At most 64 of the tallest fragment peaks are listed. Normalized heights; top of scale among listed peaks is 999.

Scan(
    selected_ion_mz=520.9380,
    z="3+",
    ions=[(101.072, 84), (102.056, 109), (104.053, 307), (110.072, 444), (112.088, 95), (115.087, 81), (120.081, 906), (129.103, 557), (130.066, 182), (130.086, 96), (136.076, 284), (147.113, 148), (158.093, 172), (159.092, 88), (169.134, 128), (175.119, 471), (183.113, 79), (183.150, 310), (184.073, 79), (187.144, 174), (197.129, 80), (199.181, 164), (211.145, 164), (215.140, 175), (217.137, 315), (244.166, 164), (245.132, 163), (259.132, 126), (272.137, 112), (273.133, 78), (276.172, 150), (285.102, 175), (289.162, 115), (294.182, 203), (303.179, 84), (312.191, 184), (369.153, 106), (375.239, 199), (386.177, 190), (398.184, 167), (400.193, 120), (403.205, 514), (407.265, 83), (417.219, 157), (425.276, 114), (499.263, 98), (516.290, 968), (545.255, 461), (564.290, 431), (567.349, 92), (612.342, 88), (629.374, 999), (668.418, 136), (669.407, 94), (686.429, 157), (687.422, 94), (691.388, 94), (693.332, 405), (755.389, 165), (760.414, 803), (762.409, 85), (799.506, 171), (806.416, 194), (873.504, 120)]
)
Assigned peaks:
mz,ion
175.119,y1 +R
303.179,y3 +AG
417.219,y4 +N
564.290,y5 +F
693.332,y6 +E
806.416,y7 +L
285.102,b2 +HM(ox)
398.184,b3 +I
545.255,b4 +F
273.133,b4²⁺
755.389,b6 +PL
499.263,b8²⁺ +LE
158.093,y1-NH3
400.193,y4-NH3
102.056,imm(E)
104.053,imm(M)
110.072,imm(H)
112.088,imm(R-NH3)
120.081,imm(F)
Candidate sequences: {"HM(ox)IFPLLEFNAGR": "secure"}
Modifications: oxidation on M2; Molecular formula: C72H109N19O18S; Monoisotopic mass: 1559.7919 Da; Cleavages seen: 9 of 12; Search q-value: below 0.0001; Source protein: Eukaryotic translation initiation factor 3 subunit E (int-6, Q7S519); Position in protein: 31-43; Organism: Neurospora crassa; Neutral mass: 1559.792 Da

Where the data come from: organism=Neurospora crassa. Sample conditions: strain: FGSC 2489; genotype: wild type; medium: Vogel's salts, pre-grown on 2% sucrose; treatment: D-galacturonic acid + L-rhamnose; dose: 1 mM each; time: 2 minute. The protease used was trypsin. Measurements were performed with Q Exactive as the instrument.